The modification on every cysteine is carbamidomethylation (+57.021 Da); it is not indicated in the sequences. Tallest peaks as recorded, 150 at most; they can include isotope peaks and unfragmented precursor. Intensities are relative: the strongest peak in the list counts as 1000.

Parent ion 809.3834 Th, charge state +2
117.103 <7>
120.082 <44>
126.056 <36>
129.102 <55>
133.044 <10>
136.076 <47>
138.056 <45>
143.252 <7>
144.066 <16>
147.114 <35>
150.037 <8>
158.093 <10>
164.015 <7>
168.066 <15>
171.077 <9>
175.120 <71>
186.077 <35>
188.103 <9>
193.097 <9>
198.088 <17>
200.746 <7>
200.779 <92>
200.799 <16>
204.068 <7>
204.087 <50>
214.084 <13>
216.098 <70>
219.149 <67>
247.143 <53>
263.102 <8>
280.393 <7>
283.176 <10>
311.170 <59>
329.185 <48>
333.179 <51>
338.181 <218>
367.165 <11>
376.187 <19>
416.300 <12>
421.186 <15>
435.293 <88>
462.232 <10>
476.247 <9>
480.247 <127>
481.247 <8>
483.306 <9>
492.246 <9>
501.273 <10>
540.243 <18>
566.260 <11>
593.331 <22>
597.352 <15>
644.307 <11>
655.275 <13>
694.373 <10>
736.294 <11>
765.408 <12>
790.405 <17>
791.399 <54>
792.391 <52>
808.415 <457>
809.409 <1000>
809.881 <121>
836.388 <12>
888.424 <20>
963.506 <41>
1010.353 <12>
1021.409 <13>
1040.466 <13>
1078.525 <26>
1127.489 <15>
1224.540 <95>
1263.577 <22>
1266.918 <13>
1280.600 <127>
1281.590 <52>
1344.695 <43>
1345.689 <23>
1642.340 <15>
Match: RALAANPGPDDSDYR
Estimated confidence: 90%
Explained intensity: 16% | Bonds covered: 6 of 14 | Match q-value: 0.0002 | Protein's organism: Apis mellifera | Order not shown by the fragments: R1-A5, P7-D10, S12-D13
Fragment matches: 136.076: immonium Y | 158.093: y1-NH3 | 175.120: y1 | 338.181: y2 | 367.165: internal PGPD | 483.306: b5 | 540.243: y4 | 597.352: b6 | 655.275: y5 | 963.506: b10 | 1021.409: y9 | 1078.525: b11 | 1263.577: b13-NH3 | 1280.600: b13

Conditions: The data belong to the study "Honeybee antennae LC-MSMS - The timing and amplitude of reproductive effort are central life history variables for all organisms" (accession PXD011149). The sample was sourced from Apis mellifera. Protease for the digest: trypsin. Spectrometer: Q Exactive.